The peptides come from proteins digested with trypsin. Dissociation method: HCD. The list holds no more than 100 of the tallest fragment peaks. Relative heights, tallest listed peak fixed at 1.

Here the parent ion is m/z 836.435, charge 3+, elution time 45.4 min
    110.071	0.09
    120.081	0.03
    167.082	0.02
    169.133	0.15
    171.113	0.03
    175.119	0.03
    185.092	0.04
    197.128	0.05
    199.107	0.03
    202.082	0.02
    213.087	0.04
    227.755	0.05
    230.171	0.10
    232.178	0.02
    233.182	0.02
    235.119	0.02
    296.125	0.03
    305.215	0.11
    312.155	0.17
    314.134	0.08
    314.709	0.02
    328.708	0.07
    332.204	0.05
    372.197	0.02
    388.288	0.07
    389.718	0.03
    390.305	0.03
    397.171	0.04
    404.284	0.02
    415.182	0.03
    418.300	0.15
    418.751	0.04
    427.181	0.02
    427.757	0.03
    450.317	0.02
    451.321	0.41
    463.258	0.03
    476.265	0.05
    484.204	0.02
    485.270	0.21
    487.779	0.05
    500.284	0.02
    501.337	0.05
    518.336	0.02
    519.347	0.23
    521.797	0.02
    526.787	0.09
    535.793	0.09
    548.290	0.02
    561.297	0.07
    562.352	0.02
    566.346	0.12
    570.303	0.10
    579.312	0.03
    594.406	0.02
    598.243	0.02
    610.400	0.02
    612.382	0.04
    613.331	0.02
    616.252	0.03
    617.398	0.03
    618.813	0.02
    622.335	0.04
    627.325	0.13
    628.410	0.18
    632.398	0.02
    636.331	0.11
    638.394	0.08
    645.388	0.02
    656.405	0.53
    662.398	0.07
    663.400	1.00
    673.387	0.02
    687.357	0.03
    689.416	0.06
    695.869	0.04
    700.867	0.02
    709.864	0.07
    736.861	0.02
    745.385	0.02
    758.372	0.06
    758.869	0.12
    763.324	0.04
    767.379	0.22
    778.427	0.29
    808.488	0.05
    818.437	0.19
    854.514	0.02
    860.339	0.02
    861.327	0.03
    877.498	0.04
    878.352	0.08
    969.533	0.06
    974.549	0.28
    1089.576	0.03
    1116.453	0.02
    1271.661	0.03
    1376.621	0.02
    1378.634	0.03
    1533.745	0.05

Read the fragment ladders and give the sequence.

The 3+ precursor ion, m/z 836.435, has neutral mass 2506.283 Da.

In the y series, reading runs from the C-terminus and begins at water plus a proton (19.018):
y1 451.321: +432.303 = K(+304.21)
y2 566.346: +115.025 = D
y3 663.400: +97.054 = P
y4 778.427: +115.027 = D
y5 877.498: +99.071 = V
y6 974.549: +97.051 = P
y7 1089.576: +115.027 = D
Beyond the last y ion, up to the whole peptide (MH+): 1417.71 = a stretch of undetermined residues

Stepping through the b ions from the N-terminus, beginning from a proton (1.007):
b1 418.300: +417.293 = L/I with the terminal +304.21
b2 519.347: +101.047 = T
b3 656.405: +137.058 = H
b5 854.514: +198.109 = possibly P + T (order not shown)
b6 969.533: +115.019 = D
b? 1271.661: +302.128 = a stretch of undetermined residues
b? 1533.745: +262.084 = possibly D + F, or M + M (order not shown)

Given the precursor mass, the b ion at 1271.661 and the y ion at 1089.576 break bonds that are 147.06 apart: F

What the steps support is [TMTpro]-LTH[198.109]D[302.128]FDPVDPDK[TMTpro]; they leave the rest open. L = Leu or Ile.

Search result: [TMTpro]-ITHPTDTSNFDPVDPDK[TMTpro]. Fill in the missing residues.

- PT: calculated 198.100, observed 198.109
- TSN: calculated 302.123, observed 302.128
The whole peptide comes to 2506.284 Da, against 2506.283 measured.

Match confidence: 99%
Fragment ions: y1+ = 451.321, y2+ = 566.346, y3+ = 663.400, y3++ = 332.204, y4+ = 778.427, y4++ = 389.718, y5+ = 877.498, y6+ = 974.549, y6++ = 487.779, y7+ = 1089.576, b1+ = 418.300, b2+ = 519.347, b3+ = 656.405, b3++ = 328.708, b5+ = 854.514, b5++ = 427.757, b6+ = 969.533, b6++ = 485.270, b7++ = 535.793, b8++ = 579.312, b9+ = 1271.661, b9++ = 636.331, b10++ = 709.864, b11+ = 1533.745, b11++ = 767.379, y3-H2O+ = 645.388, b2-H2O+ = 501.337, b3-H2O+ = 638.394, b5-H2O++ = 418.751, b6-H2O++ = 476.265, b7-H2O++ = 526.787, b8-H2O++ = 570.303, b9-H2O++ = 627.325, b10-H2O++ = 700.867, b11-H2O++ = 758.372, b11-NH3++ = 758.869, a1+ = 390.305, a3+ = 628.410, int. PV-CO = 169.133, int. PT-CO = 171.113, int. DP-CO = 185.092, int. PV = 197.128, int. PT = 199.107, int. SN = 202.082, int. DP = 213.087, int. HP = 235.119, int. PTD-H2O = 296.125, int. DPV = 312.155, int. PTD = 314.134, int. PTDT = 415.182, int. DPVD = 427.181, imm. H = 110.071, imm. F = 120.081, whole tag = 305.215